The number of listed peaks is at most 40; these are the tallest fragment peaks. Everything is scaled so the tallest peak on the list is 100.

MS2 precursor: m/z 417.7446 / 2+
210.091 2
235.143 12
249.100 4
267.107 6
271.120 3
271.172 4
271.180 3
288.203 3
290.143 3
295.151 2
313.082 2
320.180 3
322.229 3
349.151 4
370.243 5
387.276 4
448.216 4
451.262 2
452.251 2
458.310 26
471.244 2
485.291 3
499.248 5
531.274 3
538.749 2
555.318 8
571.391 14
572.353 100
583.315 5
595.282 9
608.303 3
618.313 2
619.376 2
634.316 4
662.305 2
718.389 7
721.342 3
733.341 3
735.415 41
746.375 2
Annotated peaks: 288.203 = y2, 387.276 = y3, 458.310 = y4, 572.353 = y5, 735.415 = y6, 448.216 = b4, 271.180 = y2-NH3, 370.243 = y3-NH3, 718.389 = y6-NH3, 235.143 = a2, 349.151 = int. YNA
Possible identities:
1. VYNAVLR 0.99
PTMs: none; Chemical formula: C38H63N11O10; Calculated mass: 833.4759 Da; Precursor mass error: -1.5 ppm; Backbone bonds with an ion: 5 of 6; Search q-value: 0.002; Protein match: Xaa-Pro aminopeptidase (SAMN05444388_109128, A0A1M5S5B0); Protein positions: 292-298; Taxon: Flavobacterium johnsoniae; Measured neutral mass: 833.475 Da; Cleavage: one end was not made by the enzyme; Residues the ladder does not order: L6-R7

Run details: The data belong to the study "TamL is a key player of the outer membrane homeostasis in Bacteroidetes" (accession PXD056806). Sample from Flavobacterium johnsoniae. The sample: medium: CYE medium. Proteins were proteolysed with trypsin. The data come from timsTOF Pro.